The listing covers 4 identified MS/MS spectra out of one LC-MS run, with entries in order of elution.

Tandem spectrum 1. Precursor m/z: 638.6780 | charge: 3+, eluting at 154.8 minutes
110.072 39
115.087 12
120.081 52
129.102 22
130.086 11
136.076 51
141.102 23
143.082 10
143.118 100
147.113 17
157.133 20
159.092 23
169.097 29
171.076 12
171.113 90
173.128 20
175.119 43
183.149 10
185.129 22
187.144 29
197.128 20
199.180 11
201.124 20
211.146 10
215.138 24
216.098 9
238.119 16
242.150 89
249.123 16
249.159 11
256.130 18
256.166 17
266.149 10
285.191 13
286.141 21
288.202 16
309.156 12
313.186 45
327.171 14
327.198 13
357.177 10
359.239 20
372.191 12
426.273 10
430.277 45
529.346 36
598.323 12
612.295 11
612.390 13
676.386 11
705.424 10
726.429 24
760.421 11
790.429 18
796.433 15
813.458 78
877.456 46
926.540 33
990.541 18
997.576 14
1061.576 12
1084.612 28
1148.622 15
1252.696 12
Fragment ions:
ion	m/z
y(1) +R	175.119
y(2) +L	288.202
y(3) +A	359.239
y(4) +A	430.277
y(5) +V	529.346
y(6) +M[+15.9949]	676.386
y(7) +N	790.429
y(8) +S	877.456
y(9) +L	990.541
y(10) +A	1061.576
b(2) +AV	171.113
b(3) +A	242.150
b(4) +A	313.186
b(5) +L	426.273
b(7) +GD	598.323
y(7)-CH4SO	726.429
y(8)-CH4SO	813.458
y(9)-CH4SO	926.540
y(10)-CH4SO	997.576
y(11)-CH4SO	1084.612
y(13)-CH4SO	1252.696
a(2)	143.118
a(4)	285.191
internal-AA-CO	115.087
internal-PA-CO	141.102
internal-AA	143.082
internal-AL-CO	157.133
internal-PA	169.097
internal-LS-CO	173.128
internal-AL	185.129
internal-LS	201.124
internal-PAS-H2O	238.119
internal-PAS	256.130
internal-AAL	256.166
internal-LGD	286.141
internal-ALGD	357.177
Putative IDs:
1. AVAALGDPASALSNM[+15.9949]VAALR | almost certain
Organism: Homo sapiens

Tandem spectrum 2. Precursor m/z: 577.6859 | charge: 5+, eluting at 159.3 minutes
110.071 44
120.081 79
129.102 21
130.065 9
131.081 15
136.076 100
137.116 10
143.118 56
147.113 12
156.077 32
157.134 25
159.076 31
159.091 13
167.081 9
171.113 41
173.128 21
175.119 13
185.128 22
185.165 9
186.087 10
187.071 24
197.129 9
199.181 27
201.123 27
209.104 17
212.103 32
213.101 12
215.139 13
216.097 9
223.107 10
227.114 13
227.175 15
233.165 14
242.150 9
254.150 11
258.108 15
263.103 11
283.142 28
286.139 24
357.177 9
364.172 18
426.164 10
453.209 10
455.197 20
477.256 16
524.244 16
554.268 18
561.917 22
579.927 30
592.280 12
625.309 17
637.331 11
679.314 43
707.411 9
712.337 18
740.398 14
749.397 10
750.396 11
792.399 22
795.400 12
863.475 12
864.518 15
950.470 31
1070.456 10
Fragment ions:
ion	m/z
y(1) +H	156.077
y(2) +A	227.114
y(3) +H	364.172
y(4) +L	477.256
y(5) +D	592.280
y(6) +S	679.314
y(7) +L	792.399
y(9) +SA	950.470
b(2) +VA	171.113
b(3) +D	286.139
b(4) +A	357.177
y(2)-H2O	209.104
a(2)	143.118
internal-AVA	242.150
internal-ADA	258.108
internal-PNA	283.142
internal-SDLH	453.209
imm(H)	110.071
Putative IDs:
1. VADALTNAVAHVDDM[+15.9949]PNALSALSDLHAH | highly likely
Organism: Homo sapiens

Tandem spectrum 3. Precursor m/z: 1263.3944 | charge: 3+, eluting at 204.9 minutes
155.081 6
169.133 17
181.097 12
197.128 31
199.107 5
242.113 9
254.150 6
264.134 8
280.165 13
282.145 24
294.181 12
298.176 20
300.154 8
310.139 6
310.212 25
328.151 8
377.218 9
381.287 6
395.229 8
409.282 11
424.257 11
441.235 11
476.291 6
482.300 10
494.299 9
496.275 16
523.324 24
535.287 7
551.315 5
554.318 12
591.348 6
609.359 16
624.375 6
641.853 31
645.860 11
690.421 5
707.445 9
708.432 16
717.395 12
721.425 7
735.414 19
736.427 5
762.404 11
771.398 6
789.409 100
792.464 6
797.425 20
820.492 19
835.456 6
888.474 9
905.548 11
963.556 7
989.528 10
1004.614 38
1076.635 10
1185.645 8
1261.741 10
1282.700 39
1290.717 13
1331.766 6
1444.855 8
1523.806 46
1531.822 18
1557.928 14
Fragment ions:
ion	m/z
y(8)	789.409
y(9) +V	888.474
y(10) +T	989.528
y(12) +PV	1185.645
y(13) +P	1282.700
y(13)++	641.853
y(16) +PGS	1523.806
y(16)++	762.404
b(5)	482.300
b(9)	792.464
b(10) +L	905.548
b(11) +V	1004.614
b(14) +PTE	1331.766
b(15) +I	1444.855
b(16) +L	1557.928
y(8)-H2O	771.398
internal-PGS	242.113
internal-PGV	254.150
internal-SPP-H2O	264.134
internal-PVT-H2O	280.165
internal-SPP	282.145
internal-PPV	294.181
internal-PVT	298.176
internal-PTT	300.154
internal-PTE-H2O	310.139
internal-LVP	310.212
internal-PTE	328.151
internal-PVTP	395.229
internal-PVIV	409.282
internal-PGVGL	424.257
internal-PTEI	441.235
internal-PPVTV	494.299
internal-PTTPV	496.275
internal-PGVGLV	523.324
internal-PGSPPV	535.287
internal-PVTPGV	551.315
internal-PTEIL	554.318
internal-PPVTVP	591.348
internal-PTTPVI	609.359
Putative IDs:
1. LAPVTPGVGLVPTEILPTTPVIVPGSPPVTVPGSTATQK | highly likely
Organism: Homo sapiens

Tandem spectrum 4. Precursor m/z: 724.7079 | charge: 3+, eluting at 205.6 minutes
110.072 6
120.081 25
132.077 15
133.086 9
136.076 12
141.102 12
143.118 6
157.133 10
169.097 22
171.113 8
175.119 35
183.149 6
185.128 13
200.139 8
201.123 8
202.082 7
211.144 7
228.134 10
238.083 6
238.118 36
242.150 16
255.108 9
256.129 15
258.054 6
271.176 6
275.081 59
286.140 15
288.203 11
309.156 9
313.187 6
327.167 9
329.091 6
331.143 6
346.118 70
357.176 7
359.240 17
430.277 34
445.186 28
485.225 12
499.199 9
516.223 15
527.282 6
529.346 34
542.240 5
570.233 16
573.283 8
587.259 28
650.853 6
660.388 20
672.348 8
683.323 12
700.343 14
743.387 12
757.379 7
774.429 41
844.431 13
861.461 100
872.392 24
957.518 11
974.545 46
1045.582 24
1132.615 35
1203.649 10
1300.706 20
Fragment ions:
ion	m/z
y(1) +R	175.119
y(2) +L	288.203
y(3) +A	359.240
y(4) +A	430.277
y(5) +V	529.346
y(6) +M	660.388
y(7) +N	774.429
y(8) +S	861.461
y(9) +L	974.545
y(10) +A	1045.582
y(11) +S	1132.615
y(12) +A	1203.649
y(13) +P	1300.706
y(13)++	650.853
b(2) +NC[+57.0215]	275.081
b(3) +A	346.118
b(4) +V	445.186
b(5) +A	516.223
b(6) +A	587.259
b(7) +L	700.343
b(9) +GD	872.392
y(2)-NH3	271.176
y(8)-NH3	844.431
y(9)-NH3	957.518
b(2)-NH3	258.054
b(3)-NH3	329.091
b(5)-NH3	499.199
b(6)-NH3	570.233
b(7)-NH3	683.323
a(7)	672.348
internal-PA-CO	141.102
internal-AV-CO	143.118
internal-AL-CO	157.133
internal-PA	169.097
internal-AV	171.113
internal-AL	185.128
internal-LS	201.123
internal-SN	202.082
internal-PAS-H2O	238.118
internal-AVA	242.150
internal-PAS	256.129
internal-LGD	286.140
internal-AVAA	313.187
internal-PASA	327.167
internal-C[+57.0215]AV	331.143
internal-ALGD	357.176
internal-PASALS	527.282
Putative IDs:
1. NC[+57.0215]AVAALGDPASALSNMVAALR | almost certain
Organism: Homo sapiens

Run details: Source species: Homo sapiens. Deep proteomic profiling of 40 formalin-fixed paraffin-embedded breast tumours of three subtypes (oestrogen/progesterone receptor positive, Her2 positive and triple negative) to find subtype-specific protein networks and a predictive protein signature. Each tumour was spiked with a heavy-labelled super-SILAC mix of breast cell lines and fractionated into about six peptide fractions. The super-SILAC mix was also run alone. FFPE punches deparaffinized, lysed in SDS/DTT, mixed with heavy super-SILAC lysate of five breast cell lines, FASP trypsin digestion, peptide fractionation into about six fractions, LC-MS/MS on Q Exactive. Experimental condition: material: breast tumour tissue (FFPE) spiked with super-SILAC mix. Fragmented using HCD.